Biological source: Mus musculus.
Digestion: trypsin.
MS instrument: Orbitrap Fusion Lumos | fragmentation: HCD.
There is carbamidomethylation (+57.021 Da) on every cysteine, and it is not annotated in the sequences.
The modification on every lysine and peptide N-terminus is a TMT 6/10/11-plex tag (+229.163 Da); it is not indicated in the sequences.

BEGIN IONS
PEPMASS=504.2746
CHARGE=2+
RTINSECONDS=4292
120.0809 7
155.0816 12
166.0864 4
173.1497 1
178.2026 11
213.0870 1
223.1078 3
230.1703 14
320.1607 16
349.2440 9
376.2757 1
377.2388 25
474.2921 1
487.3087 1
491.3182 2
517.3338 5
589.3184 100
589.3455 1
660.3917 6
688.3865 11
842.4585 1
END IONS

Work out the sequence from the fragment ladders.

With m/z 504.2746 and charge 2+, the precursor has a neutral mass of 1006.535 Da.

y ions: C-terminus first, starting mass water plus a proton (19.018):
y1 166.0864: +147.0686 = F
y2 223.1078: +57.0214 = G
y3 320.1607: +97.0529 = P
From the last y ion to the intact peptide (MH+): 687.38 = a gap that this step does not resolve

b ions: N-terminus first, starting mass one proton (1.007):
b1 377.2388: +376.2315 = F with the terminal +229.16
b2 474.2921: +97.0533 = P
b3 589.3184: +115.0263 = D
b4 688.3865: +99.0681 = V
b6 842.4585: +154.0720 = a gap that may be G + P (this step gives no order)
MH+ less water exceeds the last b ion by 147.07, corresponding to F

The peptide comes out as FPDVPGF, calculated mass 1006.533 Da.

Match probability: 0.99
Fragment matches: y1 166.0864; y2 223.1078; y3 320.1607; b1 377.2388; b2 474.2921; b3 589.3184; b4 688.3865; b6 842.4585; a1 349.2440; a4 660.3917; int(PG) 155.0816; int(PD) 213.0870; immonium F 120.0809; cleaved tag 230.1703